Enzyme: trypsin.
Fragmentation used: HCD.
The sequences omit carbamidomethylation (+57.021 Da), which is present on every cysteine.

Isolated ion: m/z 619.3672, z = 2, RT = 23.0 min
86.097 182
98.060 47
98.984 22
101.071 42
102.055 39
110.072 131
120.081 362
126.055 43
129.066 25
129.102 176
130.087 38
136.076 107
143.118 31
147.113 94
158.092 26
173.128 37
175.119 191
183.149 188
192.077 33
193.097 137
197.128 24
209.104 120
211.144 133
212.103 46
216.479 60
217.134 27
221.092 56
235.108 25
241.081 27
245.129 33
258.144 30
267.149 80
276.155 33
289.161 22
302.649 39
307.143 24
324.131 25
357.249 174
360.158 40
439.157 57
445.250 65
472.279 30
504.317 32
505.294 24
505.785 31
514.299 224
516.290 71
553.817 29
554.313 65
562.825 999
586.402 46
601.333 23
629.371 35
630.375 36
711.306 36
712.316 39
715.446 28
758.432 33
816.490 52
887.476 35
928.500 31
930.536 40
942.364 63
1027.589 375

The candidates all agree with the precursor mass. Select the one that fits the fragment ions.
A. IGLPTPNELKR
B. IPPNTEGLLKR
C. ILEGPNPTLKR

IPPNTEGLLKR (B).

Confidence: 0.99
Peak identities: {"imm L/I": 86.097, "imm E": 102.055, "y1-NH3": 158.092, "y1": 175.119, "a2": 183.149, "b2": 211.144, "internal PN": 212.103, "y9-H2O 2+": 505.294, "y9-NH3 2+": 505.785, "y9 2+": 514.299, "y10-H2O 2+": 553.817, "y10-NH3 2+": 554.313, "y10 2+": 562.825, "y5": 586.402, "y6": 715.446, "y7": 816.490, "y8": 930.536, "y9": 1027.589}